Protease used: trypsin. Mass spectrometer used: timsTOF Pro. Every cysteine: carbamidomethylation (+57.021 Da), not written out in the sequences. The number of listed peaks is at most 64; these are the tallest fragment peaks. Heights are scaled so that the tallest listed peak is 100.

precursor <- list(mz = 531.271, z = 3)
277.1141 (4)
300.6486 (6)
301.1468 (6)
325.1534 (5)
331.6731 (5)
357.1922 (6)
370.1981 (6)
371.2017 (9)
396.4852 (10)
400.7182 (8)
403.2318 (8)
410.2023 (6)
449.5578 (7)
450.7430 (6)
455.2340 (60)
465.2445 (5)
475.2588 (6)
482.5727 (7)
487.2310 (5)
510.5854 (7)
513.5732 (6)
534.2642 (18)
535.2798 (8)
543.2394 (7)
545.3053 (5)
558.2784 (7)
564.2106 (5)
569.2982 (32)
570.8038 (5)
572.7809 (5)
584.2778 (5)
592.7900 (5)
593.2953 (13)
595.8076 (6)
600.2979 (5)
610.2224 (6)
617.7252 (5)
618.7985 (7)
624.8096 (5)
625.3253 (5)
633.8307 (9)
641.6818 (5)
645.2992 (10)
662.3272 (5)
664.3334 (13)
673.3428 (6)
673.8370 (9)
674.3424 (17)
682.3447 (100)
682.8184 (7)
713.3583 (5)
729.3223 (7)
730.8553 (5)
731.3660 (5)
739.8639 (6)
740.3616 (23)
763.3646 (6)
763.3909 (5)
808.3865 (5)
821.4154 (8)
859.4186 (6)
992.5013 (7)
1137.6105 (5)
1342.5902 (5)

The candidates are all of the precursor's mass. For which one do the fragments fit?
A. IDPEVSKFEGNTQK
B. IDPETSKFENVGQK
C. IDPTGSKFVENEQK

Result: B, IDPETSKFENVGQK. Ion types: b and y; matched: 5 for A, 8 for B and 3 for C.

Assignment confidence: 0.99
Fragment matches:
- y5, 545.3053
- y6, 674.3424
- y7, 821.4154
- y8(2+), 475.2588
- y10(2+), 569.2982
- y11(2+), 633.8307
- y12(2+), 682.3447
- y12(3+), 455.2340
- y13(2+), 739.8639
- y11-H2O(2+), 624.8096
- y12-H2O(2+), 673.3428
- y12-NH3(2+), 673.8370
- y13-H2O(2+), 730.8553